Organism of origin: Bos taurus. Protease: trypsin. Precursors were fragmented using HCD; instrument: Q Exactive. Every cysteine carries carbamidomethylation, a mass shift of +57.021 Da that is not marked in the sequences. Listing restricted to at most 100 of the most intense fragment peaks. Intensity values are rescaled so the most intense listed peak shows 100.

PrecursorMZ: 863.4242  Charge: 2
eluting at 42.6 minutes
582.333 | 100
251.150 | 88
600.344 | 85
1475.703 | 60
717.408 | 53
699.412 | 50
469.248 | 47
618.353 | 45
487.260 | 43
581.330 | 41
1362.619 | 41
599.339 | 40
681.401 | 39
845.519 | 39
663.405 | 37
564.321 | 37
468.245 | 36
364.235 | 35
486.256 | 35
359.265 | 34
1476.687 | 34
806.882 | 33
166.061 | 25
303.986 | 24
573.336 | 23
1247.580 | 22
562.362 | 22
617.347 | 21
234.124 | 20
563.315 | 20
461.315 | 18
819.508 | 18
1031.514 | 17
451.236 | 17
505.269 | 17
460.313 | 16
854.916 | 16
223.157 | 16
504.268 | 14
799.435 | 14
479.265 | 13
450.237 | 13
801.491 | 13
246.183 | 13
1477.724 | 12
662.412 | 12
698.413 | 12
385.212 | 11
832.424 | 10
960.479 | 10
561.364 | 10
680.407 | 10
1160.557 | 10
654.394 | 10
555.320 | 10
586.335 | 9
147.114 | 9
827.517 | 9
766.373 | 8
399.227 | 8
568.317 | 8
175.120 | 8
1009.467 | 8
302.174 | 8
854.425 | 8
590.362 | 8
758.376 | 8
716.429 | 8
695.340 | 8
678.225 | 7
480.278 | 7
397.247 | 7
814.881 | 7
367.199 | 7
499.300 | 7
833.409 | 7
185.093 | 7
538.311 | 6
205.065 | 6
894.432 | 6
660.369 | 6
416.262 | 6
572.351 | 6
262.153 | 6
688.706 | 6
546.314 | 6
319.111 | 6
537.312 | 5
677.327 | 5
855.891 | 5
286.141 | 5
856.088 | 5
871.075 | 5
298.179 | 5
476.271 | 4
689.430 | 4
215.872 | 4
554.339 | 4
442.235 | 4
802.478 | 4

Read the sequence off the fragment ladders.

Precursor: m/z 863.4242; charge: 2+; neutral mass: 1724.834 Da.

Take water plus a proton (19.018) as the start and read the y series from the C-terminus:
y1 175.120: +156.102 = R
y2 262.153: +87.033 = S
y ion 573.336: +311.183 = an unresolved gap
y ion 660.369: +87.033 = S
y ion 832.424: +172.055 = maybe D + G; order not shown
y ion 960.479: +128.055 = Q
y ion 1031.514: +71.035 = A
y ion 1160.557: +129.043 = E
y ion 1247.580: +87.023 = S
y ion 1362.619: +115.039 = D
y ion 1475.703: +113.084 = L/I
Interval from the last y ion to the full peptide (MH+): 250.14 = maybe H + L/I; order not shown

b series, N-terminal end first, starting from the mass of a proton (1.007):
b2 251.150: +250.143 = maybe H + L/I; order not shown
b3 364.235: +113.085 = L/I
b4 479.265: +115.030 = D
b6 695.340: +216.075 = maybe D + T, or E + S; order not shown
b7 766.373: +71.033 = A
b8 894.432: +128.059 = Q
b9 1009.467: +115.035 = D

Across the two ladders, b 1009.467 to the complement of y 660.369: 57.01 = G

Result: <250.143>LDSEAQDGS<311.183>SR, incomplete where a mass is shown. L is written for L/I.

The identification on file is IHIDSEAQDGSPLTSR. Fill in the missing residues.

IH weighs 250.143, for the gap of 250.143.
PLT weighs 311.185, for the gap of 311.183.
The whole peptide comes to 1724.833 Da, against 1724.834 measured.

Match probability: 99%
What each peak is:
175.120 → y1+
223.157 → a2+
251.150 → b2+
262.153 → y2+
298.179 → internal-SPL
302.174 → internal-LTS
364.235 → b3+
399.227 → internal-SPLT
479.265 → b4+
555.320 → y5-H2O+
573.336 → y5+
660.369 → y6+
677.327 → b6-H2O+
695.340 → b6+
766.373 → b7+
806.882 → y15++
832.424 → y8+
854.425 → parent-H2O++
854.916 → parent-NH3++
894.432 → b8+
960.479 → y9+
1009.467 → b9+
1031.514 → y10+
1160.557 → y11+
1247.580 → y12+
1362.619 → y13+
1475.703 → y14+